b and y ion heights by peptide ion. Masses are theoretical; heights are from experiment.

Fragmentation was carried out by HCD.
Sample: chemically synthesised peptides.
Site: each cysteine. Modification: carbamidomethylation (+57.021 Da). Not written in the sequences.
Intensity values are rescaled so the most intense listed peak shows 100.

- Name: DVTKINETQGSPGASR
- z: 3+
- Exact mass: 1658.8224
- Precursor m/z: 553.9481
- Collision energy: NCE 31
175.119   5% (y(1)+)
215.103   25% (b(2)+)
244.135   45% (y(5)++)
262.151   3% (y(2)+)
287.651   3% (y(6)++)
316.150   4% (b(3)+)
333.188   3% (y(3)+)
390.210   18% (y(4)+)
400.711   2% (b(7)++)
430.715   1% (y(9)++)
444.245   3% (b(4)+)
451.235   3% (b(8)++)
487.262   100% (y(5)+)
543.775   6% (b(10)++)
557.329   6% (b(5)+)
574.294   15% (y(6)+)
631.316   77% (y(7)+)
671.372   5% (b(6)+)
672.847   3% (y(13)++)
723.371   13% (y(14)++)
743.363   2% (b(15)++)
759.374   22% (y(8)+)
800.415   12% (b(7)+)
860.422   4% (y(9)+)
901.463   4% (b(8)+)
1103.508   3% (y(11)+)
1216.592   2% (y(12)+)
//

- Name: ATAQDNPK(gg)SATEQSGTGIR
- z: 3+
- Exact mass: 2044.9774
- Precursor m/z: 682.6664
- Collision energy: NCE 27
173.092   31% (b(2)+)
175.119   8% (y(1)+)
345.224   12% (y(3)+)
359.696   7% (y(7)++)
372.188   9% (b(4)+)
424.217   3% (y(8)++)
446.272   7% (y(4)+)
474.741   10% (y(9)++)
487.215   10% (b(5)+)
503.294   38% (y(5)+)
590.326   76% (y(6)+)
601.258   15% (b(6)+)
664.807   6% (b(12)++)
674.844   6% (y(12)++)
718.384   47% (y(7)+)
723.371   100% (y(13)++)
780.392   14% (y(14)++)
837.906   21% (y(15)++)
847.427   34% (y(8)+)
901.935   14% (y(16)++)
937.454   40% (y(17)++)
940.448   7% (b(8)+)
948.474   33% (y(9)+)
1019.512   19% (y(10)+)
1098.517   5% (b(10)+)
1106.544   35% (y(11)+)
1445.734   4% (y(13)+)
//

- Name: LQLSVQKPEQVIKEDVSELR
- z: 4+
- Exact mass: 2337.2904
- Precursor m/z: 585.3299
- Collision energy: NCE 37
175.119   20% (y(1)+)
242.150   100% (b(2)+)
288.203   54% (y(2)+)
355.234   5% (b(3)+)
417.246   5% (y(3)+)
488.259   21% (y(8)++)
504.278   29% (y(4)+)
514.611   4% (y(13)+++)
544.801   5% (y(9)++)
594.335   15% (y(10)++)
599.995   2% (y(15)+++)
603.346   44% (y(5)+)
633.018   2% (y(16)+++)
658.364   9% (y(11)++)
662.029   13% (y(17)+++)
699.723   9% (y(18)+++)
718.373   47% (y(6)+)
722.886   7% (y(12)++)
771.412   92% (y(13)++)
835.460   31% (y(14)++)
847.416   75% (y(7)+)
899.489   5% (y(15)++)
949.023   3% (y(16)++)
975.511   69% (y(8)+)
992.539   9% (y(17)++)
1088.595   32% (y(9)+)
1187.663   10% (y(10)+)
1315.722   4% (y(11)+)
1444.764   2% (y(12)+)
1541.817   14% (y(13)+)
//

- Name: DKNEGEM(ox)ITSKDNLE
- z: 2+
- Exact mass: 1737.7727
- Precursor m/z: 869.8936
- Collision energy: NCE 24
244.129   6% (b(2)+)
261.145   6% (y(2)+)
487.215   12% (b(4)+)
490.214   6% (y(4)+)
618.309   12% (y(5)+)
673.279   6% (b(6)+)
705.341   19% (y(6)+)
739.825   31% (b(13)++)
796.367   100% (b(14)++)
806.389   38% (y(7)+)
812.380   25% (y(14)++)
919.473   12% (y(8)+)
933.398   25% (b(8)+)
1034.446   12% (b(9)+)
1066.509   12% (y(9)+)
1121.478   12% (b(10)+)
1252.573   12% (y(11)+)
//

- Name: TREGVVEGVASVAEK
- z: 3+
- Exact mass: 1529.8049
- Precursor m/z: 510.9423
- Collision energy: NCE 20
147.113   3% (y(1)+)
272.148   2% (b(5)++)
276.155   3% (y(2)+)
302.669   6% (y(6)++)
321.682   12% (b(6)++)
347.193   8% (y(3)+)
352.203   7% (y(7)++)
380.714   11% (y(8)++)
386.203   21% (b(7)++)
387.199   2% (b(3)+)
414.714   29% (b(8)++)
444.220   2% (b(4)+)
445.235   11% (y(9)++)
446.261   8% (y(4)+)
464.248   28% (b(9)++)
494.769   9% (y(10)++)
499.767   13% (b(10)++)
533.293   41% (y(5)+)
543.289   45% (b(5)+)
604.330   100% (y(6)+)
628.336   1% (b(13)++)
642.357   42% (b(6)+)
692.857   1% (b(14)++)
703.398   12% (y(7)+)
760.420   53% (y(8)+)
771.400   19% (b(7)+)
828.421   41% (b(8)+)
889.463   21% (y(9)+)
927.489   5% (b(9)+)
//

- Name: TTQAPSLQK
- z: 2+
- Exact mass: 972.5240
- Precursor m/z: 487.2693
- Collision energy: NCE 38
147.113   14% (y(1)+)
203.103   21% (b(2)+)
275.171   23% (y(2)+)
286.674   18% (y(5)++)
331.161   5% (b(3)+)
388.255   20% (y(3)+)
402.198   3% (b(4)+)
475.287   21% (y(4)+)
572.340   100% (y(5)+)
643.377   45% (y(6)+)
771.436   7% (y(7)+)
872.484   2% (y(8)+)
//

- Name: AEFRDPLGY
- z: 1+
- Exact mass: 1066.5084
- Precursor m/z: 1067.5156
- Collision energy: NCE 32
182.081   1% (y(1)+)
201.087   7% (b(2)+)
239.103   2% (y(2)+)
348.155   4% (b(3)+)
352.187   3% (y(3)+)
449.239   25% (y(4)+)
504.257   24% (b(4)+)
564.266   5% (y(5)+)
619.283   100% (b(5)+)
716.336   1% (b(6)+)
720.367   3% (y(6)+)
829.420   3% (b(7)+)
867.436   81% (y(7)+)
886.442   8% (b(8)+)
//

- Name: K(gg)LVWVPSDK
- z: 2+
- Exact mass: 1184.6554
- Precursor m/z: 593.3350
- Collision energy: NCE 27
147.113   7% (y(1)+)
262.140   5% (y(2)+)
349.172   4% (y(3)+)
356.229   25% (b(2)+)
446.225   100% (y(4)+)
455.298   38% (b(3)+)
545.293   19% (y(5)+)
641.377   12% (b(4)+)
731.372   46% (y(6)+)
740.445   42% (b(5)+)
830.441   67% (y(7)+)
837.498   2% (b(6)+)
943.525   12% (y(8)+)
1039.557   3% (b(8)+)
//

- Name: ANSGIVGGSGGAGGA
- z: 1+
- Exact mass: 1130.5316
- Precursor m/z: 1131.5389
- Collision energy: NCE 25
330.141   7% (b(4)+)
332.156   4% (y(5)+)
389.178   6% (y(6)+)
443.225   12% (b(5)+)
476.210   9% (y(7)+)
533.231   22% (y(8)+)
542.293   13% (b(6)+)
590.253   100% (y(9)+)
599.315   6% (b(7)+)
656.336   9% (b(8)+)
689.321   68% (y(10)+)
743.368   17% (b(9)+)
800.390   8% (b(10)+)
802.405   5% (y(11)+)
857.411   13% (b(11)+)
859.427   9% (y(12)+)
928.448   35% (b(12)+)
946.459   15% (y(13)+)
985.470   12% (b(13)+)
1042.491   10% (b(14)+)
1060.502   3% (y(14)+)
//

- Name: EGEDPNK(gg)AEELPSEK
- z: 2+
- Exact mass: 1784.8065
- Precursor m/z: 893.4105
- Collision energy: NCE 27
147.113   6% (y(1)+)
187.071   2% (b(2)+)
276.155   3% (y(2)+)
316.114   2% (b(3)+)
363.187   7% (y(3)+)
431.141   6% (b(4)+)
460.240   89% (y(4)+)
528.194   2% (b(5)+)
573.324   19% (y(5)+)
629.817   3% (y(10)++)
642.237   3% (b(6)+)
678.344   100% (y(11)++)
702.367   10% (y(6)+)
735.857   14% (y(12)++)
800.378   3% (y(13)++)
828.889   3% (y(14)++)
831.409   17% (y(7)+)
902.447   37% (y(8)+)
955.412   4% (b(8)+)
1084.454   5% (b(9)+)
1144.584   11% (y(9)+)
1213.497   5% (b(10)+)
1258.627   4% (y(10)+)
1326.581   18% (b(11)+)
1355.680   19% (y(11)+)
1470.707   2% (y(12)+)
1639.708   2% (b(14)+)
//

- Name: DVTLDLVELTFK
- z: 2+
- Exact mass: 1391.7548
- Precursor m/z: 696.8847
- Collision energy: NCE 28
147.113   4% (y(1)+)
215.103   43% (b(2)+)
294.181   10% (y(2)+)
316.150   49% (b(3)+)
395.229   17% (y(3)+)
429.234   6% (b(4)+)
508.313   14% (y(4)+)
539.313   2% (y(9)++)
544.261   12% (b(5)+)
589.837   13% (y(10)++)
637.356   30% (y(5)+)
657.345   9% (b(6)+)
736.424   42% (y(6)+)
756.414   5% (b(7)+)
849.508   30% (y(7)+)
885.456   3% (b(8)+)
964.535   100% (y(8)+)
998.540   1% (b(9)+)
1077.619   37% (y(9)+)
1178.667   51% (y(10)+)
//

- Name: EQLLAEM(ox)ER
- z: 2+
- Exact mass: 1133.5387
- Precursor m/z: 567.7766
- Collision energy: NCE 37
175.119   28% (y(1)+)
258.108   71% (b(2)+)
304.162   9% (y(2)+)
371.193   13% (b(3)+)
382.684   3% (y(6)++)
451.197   15% (y(3)+)
580.240   35% (y(4)+)
651.277   100% (y(5)+)
764.361   57% (y(6)+)
877.445   33% (y(7)+)
//

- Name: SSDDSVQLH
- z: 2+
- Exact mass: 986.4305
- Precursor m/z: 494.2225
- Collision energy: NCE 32
156.077   100% (y(1)+)
175.071   64% (b(2)+)
269.161   63% (y(2)+)
290.098   11% (b(3)+)
397.219   33% (y(3)+)
405.125   10% (b(4)+)
492.157   3% (b(5)+)
496.288   23% (y(4)+)
583.320   47% (y(5)+)
698.347   48% (y(6)+)
813.374   60% (y(7)+)
900.406   8% (y(8)+)
//

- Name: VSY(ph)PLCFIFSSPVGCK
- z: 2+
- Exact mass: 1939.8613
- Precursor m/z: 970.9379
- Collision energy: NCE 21
147.113   7% (y(1)+)
187.108   2% (b(2)+)
307.143   3% (y(2)+)
364.165   30% (y(3)+)
430.137   100% (b(3)+)
527.190   2% (b(4)+)
560.286   42% (y(5)+)
640.274   28% (b(5)+)
647.318   29% (y(6)+)
734.350   48% (y(7)+)
756.373   52% (y(13)++)
800.305   20% (b(6)+)
877.888   57% (y(14)++)
881.419   92% (y(8)+)
921.404   13% (y(15)++)
947.373   20% (b(7)+)
994.503   37% (y(9)+)
1060.457   37% (b(8)+)
1141.571   36% (y(10)+)
1207.526   18% (b(9)+)
1294.558   7% (b(10)+)
1301.602   31% (y(11)+)
1381.590   6% (b(11)+)
1414.686   3% (y(12)+)
1511.739   75% (y(13)+)
1577.711   3% (b(13)+)
//